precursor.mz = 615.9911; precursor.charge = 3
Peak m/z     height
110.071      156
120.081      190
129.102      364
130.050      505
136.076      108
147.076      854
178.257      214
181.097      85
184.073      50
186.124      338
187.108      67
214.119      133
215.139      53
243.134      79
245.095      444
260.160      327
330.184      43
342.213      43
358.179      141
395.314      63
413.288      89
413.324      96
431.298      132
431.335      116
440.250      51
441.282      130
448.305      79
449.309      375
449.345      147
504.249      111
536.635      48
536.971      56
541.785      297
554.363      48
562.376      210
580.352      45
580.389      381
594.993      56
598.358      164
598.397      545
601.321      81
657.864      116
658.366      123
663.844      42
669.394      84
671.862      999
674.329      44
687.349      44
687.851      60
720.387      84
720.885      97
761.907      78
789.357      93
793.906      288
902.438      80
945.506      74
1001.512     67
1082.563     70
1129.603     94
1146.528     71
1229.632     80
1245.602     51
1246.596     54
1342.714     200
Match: NVKVLDFEHFLPM[Oxidation]LQ
Certainty: 99%
Other contenders: none found
Mods: oxidation on M13
Calculated mass: 1844.9495 Da
Precursor error: +1.1 ppm
Bonds covered: 12 of 14
Protein match: Myosin light polypeptide 6 (MYL6, P60660)
Residues: 61-75
Organism: Homo sapiens
What each peak is: y1 +Q 147.08 | y2 +L 260.16 | y4 +PM[Oxidation] 504.25 | b2 +NV 214.12 | b3 +K 342.21 | b4 +V 441.28 | b5 +L 554.36 | b6 +D 669.39 | b8 +FE 945.51 | b9 +H 1082.56 | b9++ 541.79 | b10 +F 1229.63 | b11 +L 1342.71 | b11++ 671.86 | b12++ +P 720.39 | b13++ +M[Oxidation] 793.91 | y1-NH3 130.05 | y2-NH3 243.13 | y4-CH4SO 440.25 | a2 186.12 | a4 413.29 | internal PM[Oxidation] 245.10 | internal LPM[Oxidation] 358.18 | Imm-H 110.07 | Imm-F 120.08 | b12++ M+1 720.89

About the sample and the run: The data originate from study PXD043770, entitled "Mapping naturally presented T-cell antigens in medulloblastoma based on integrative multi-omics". In terms of species, the sample is from Homo sapiens. Sample details: material: brain tumor tissue; clinical group: medulloblastoma; extract: HLA class II immunoprecipitation (Tü39 and L243). Peptides analyzed as is, no protease digest. Mass spectrometer Orbitrap Fusion Lumos, fragmentation HCD.